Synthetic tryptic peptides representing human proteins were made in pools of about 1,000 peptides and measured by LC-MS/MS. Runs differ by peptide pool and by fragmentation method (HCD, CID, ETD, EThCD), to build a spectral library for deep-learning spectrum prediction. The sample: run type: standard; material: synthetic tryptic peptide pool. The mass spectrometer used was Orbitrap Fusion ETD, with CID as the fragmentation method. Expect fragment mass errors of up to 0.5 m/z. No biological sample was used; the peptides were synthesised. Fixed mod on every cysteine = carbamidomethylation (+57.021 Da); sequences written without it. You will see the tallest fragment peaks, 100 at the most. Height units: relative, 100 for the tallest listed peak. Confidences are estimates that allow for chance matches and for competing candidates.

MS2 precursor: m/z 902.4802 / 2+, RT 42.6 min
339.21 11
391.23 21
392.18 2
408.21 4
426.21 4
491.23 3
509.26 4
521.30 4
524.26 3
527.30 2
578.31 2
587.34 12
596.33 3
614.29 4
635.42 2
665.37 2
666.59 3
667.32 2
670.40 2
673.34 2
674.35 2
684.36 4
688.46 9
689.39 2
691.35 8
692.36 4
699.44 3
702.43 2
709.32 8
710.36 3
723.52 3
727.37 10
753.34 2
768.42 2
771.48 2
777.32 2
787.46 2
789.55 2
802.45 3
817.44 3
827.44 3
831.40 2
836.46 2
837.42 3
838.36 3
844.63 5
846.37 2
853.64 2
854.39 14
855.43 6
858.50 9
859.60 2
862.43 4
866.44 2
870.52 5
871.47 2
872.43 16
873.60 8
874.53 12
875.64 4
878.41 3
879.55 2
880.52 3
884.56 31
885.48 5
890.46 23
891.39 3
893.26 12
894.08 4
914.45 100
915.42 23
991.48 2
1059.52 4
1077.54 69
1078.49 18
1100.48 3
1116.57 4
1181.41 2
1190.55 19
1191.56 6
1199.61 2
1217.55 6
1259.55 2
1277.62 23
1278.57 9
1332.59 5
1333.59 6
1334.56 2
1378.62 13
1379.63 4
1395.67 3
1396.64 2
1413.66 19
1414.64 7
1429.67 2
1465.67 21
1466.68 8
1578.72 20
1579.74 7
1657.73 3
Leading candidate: PQISTSLYPETPVPFK (0.99)
Modifications: none
Molecular formula: C85H130N18O25
Precursor mass error: +0.2 ppm
Share of listed intensity explained: 74%
Bonds covered: 13 of 15
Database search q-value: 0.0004
Observed mass: 1802.946 Da
Peptide ends: one end was not made by the enzyme
Residues the ladder does not order: P12-V13, P14-F15
Peak annotations: 339.21 [b3], 391.23 [y3], 392.18 [y3 iso1], 408.21 [b4-H2O], 426.21 [b4], 509.26 [b5-H2O], 527.30 [b5], 587.34 [y5], 614.29 [b6], 670.40 [y6-H2O], 688.46 [y6], 689.39 [y6 iso1], 699.44 [a7], 709.32 [b7-H2O], 727.37 [b7], 817.44 [y7], 854.39 [y15²⁺], 862.43 [a8], 872.43 [b8-H2O], 873.60 [b8-H2O iso1], 890.46 [b8], 891.39 [b8 iso1], 893.26 [p-H2O²⁺], 914.45 [y8], 915.42 [y8 iso1], 1059.52 [y9-H2O], 1077.54 [y9], 1078.49 [y9 iso1], 1116.57 [b10], 1190.55 [y10], 1191.56 [y10 iso1], 1199.61 [b11-H2O], 1217.55 [b11], 1259.55 [y11-H2O], 1277.62 [y11], 1278.57 [y11 iso1], 1378.62 [y12], 1379.63 [y12 iso1], 1395.67 [b13-H2O], 1413.66 [b13], 1414.64 [b13 iso1], 1465.67 [y13], 1466.68 [y13 iso1], 1578.72 [y14], 1579.74 [y14 iso1], 1657.73 [b15]